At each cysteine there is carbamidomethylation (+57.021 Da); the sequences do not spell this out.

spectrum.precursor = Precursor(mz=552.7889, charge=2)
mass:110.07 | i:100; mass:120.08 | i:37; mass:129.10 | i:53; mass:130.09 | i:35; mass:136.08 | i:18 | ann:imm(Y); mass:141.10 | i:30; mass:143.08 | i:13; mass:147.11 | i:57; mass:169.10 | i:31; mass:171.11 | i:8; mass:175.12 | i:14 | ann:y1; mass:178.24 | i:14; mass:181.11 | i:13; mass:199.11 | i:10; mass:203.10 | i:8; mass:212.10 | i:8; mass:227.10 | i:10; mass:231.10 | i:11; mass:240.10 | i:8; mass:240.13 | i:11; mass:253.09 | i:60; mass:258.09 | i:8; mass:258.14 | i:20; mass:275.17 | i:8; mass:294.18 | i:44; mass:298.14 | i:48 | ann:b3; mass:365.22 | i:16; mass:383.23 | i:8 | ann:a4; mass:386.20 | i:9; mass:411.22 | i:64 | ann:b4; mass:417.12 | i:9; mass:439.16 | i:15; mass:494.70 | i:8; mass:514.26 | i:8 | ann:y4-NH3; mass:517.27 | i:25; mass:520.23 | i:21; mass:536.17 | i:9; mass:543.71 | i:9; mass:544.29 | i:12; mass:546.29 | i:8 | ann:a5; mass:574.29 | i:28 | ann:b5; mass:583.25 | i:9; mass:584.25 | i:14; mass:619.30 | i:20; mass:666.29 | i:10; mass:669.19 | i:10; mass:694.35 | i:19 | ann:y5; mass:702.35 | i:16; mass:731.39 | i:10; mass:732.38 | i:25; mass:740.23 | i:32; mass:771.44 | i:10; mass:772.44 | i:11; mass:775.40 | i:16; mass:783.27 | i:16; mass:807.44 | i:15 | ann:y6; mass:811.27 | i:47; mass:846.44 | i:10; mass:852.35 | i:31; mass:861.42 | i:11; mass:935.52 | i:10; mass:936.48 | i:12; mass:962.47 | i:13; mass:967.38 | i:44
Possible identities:
- EAPLYDLQR (very likely)
Modifications: none | Chemical formula: C49H77N13O16 | Theoretical neutral mass: 1103.5611 Da | Precursor error: +1.9 ppm | Matched intensity: 17% | Bonds covered: 4 of 8 | Order taken from the database: E1-P3, D6-Q8

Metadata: The biological material was derived from Moorella thermoacetica ATCC 39073. Sample details: strain: ATCC 39073. enzyme=trypsin. Instrument: Orbitrap Fusion Lumos (fragmentation by HCD).